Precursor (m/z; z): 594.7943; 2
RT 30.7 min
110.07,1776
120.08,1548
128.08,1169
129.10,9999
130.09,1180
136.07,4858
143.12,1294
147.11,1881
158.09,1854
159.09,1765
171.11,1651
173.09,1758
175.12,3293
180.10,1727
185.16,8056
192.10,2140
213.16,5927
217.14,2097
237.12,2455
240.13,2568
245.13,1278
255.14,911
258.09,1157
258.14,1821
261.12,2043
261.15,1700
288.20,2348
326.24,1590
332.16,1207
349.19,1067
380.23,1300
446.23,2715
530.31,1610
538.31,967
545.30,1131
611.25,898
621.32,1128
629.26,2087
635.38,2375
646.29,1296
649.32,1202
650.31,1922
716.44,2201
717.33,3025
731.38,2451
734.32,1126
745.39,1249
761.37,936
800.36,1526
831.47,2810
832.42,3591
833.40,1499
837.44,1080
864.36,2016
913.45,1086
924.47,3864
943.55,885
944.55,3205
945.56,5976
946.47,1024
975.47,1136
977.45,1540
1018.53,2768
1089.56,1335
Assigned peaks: 175.12 -> y1 | 288.20 -> y2 | 635.38 -> y5 | 837.44 -> y7 | 924.47 -> y8 | 158.09 -> y1-NH3 | 237.12 -> a2 | 136.07 -> Imm-Y
Plausible peptides:
#1 YTSSDYLAIR | 0.99
Chemical formula: C53H81N13O18 | Monoisotopic mass: 1187.5823 Da | Precursor mass error: -6.9 ppm | Share of listed intensity explained: 16% | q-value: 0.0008 | Measured neutral mass: 1187.574 Da
Probable second peptide in the scan: VASVTWEQIR (2+, m/z 594.82): 171.11 -> b2 | 258.14 -> b3 | 545.30 -> y4 | 731.38 -> y5 | 832.42 -> y6 | 1018.53 -> y8 | 1089.56 -> y9

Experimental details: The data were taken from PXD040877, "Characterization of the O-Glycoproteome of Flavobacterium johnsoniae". Derived from Flavobacterium johnsoniae UW101. Sample conditions: strain: UW101; material: soluble fraction; extract: SDS-PAGE gel bands, trypsin digest. The peptides come from proteins digested with trypsin. The mass spectrometer was Orbitrap Fusion Lumos.